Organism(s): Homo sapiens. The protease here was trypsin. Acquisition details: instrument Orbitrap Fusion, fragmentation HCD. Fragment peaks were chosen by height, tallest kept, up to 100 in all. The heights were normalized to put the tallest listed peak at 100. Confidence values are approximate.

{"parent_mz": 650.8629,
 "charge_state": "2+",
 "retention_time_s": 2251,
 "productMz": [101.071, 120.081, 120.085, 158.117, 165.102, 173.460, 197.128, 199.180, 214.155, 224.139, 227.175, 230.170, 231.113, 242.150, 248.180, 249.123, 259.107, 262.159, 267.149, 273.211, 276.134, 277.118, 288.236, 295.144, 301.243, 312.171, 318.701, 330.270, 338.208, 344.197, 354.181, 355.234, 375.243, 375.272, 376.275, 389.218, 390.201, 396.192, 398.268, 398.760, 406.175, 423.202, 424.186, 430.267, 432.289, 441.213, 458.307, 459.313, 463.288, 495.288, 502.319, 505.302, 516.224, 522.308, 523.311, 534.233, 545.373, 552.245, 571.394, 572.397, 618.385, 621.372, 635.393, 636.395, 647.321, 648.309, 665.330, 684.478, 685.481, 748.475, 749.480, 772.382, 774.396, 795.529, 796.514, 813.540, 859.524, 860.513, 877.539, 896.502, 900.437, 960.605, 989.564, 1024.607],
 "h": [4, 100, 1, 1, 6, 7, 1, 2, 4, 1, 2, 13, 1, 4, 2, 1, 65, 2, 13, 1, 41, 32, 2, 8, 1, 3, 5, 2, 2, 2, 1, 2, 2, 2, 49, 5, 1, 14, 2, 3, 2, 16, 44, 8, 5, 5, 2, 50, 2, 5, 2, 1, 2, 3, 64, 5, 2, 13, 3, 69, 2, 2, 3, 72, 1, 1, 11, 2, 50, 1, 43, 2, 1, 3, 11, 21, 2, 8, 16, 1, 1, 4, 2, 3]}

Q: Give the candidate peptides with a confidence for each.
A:
1) (+42.01)-SFFQLLM(+15.99)K(+229.16) (prob. 0.99)

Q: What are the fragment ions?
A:
376.275: y1 +K(+229.16)
523.311: y2 +M(+15.99)
636.395: y3 +L
749.480: y4 +L
375.243: y4^2+
877.539: y5 +Q
1024.607: y6 +F
277.118: b2 +(+42.01)-SF
424.186: b3 +F
552.245: b4 +Q
665.330: b5 +L
459.313: y2-CH4SO
505.302: y2-H2O
572.397: y3-CH4SO
618.385: y3-H2O
685.481: y4-CH4SO
813.540: y5-CH4SO
860.513: y5-NH3
960.605: y6-CH4SO
259.107: b2-H2O
406.175: b3-H2O
534.233: b4-H2O
647.321: b5-H2O
648.309: b5-NH3
249.123: a2
396.192: a3
199.180: internal LL-CO
214.155: internal QL-CO
227.175: internal LL
242.150: internal QL
267.149: internal FF-CO
276.134: internal FQ
295.144: internal FF
355.234: internal QLL
389.218: internal FQL
423.202: internal FFQ
101.071: immonium Q
120.081: immonium F
230.170: tag ion

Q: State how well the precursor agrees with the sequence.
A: Calculated m/z 650.8623 implies an error of +1.0 ppm.

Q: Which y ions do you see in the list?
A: y1, y2, y3, y4, y5 and y6.

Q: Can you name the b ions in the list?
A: b2, b3, b4 and b5.